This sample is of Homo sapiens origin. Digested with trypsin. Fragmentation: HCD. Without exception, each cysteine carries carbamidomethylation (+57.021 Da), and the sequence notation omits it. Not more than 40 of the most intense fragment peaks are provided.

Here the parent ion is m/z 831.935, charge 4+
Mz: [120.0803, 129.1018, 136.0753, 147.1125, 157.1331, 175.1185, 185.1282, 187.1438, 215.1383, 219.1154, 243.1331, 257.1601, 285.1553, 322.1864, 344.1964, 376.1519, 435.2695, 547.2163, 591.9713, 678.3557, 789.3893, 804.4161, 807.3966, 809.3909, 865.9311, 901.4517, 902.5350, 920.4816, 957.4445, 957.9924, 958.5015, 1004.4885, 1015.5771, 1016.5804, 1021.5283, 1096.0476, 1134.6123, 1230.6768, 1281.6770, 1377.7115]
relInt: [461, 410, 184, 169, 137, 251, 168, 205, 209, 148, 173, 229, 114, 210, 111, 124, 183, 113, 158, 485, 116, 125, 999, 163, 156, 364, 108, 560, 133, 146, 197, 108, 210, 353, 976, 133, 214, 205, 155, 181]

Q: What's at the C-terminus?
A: It is arginine (R).

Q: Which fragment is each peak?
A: 807.3966 = y6 | 1021.5283 = y8 | 920.4816 = y7 | 678.3557 = y5 | 120.0803 = immonium F | 901.4517 = b16++ | 175.1185 = y1 | 1134.6123 = y9 | 322.1864 = y2 | 215.1383 = int(LT) | 187.1438 = int(LT-CO) | 958.5015 = b17++ isotope | 435.2695 = y3 | 243.1331 = int(LE) | 185.1282 = int(AL) | 809.3909 = b14++ | 865.9311 = b15++ | 1281.6770 = y10 | 219.1154 = a2 | 957.9924 = b17++ | 157.1331 = int(AL-CO) | 1096.0476 = b19++ | 376.1519 = b3 | 789.3893 = y6-H2O

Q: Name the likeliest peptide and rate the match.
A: M(+15.99)VEKEKDALEGEKNIAIEFLTLENEIFR
Confidence: high, 99%
Alternatives: none found

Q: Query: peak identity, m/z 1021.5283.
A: m/z 1021.5283: y8, the last 8 residues (TLENEIFR), charge 1+.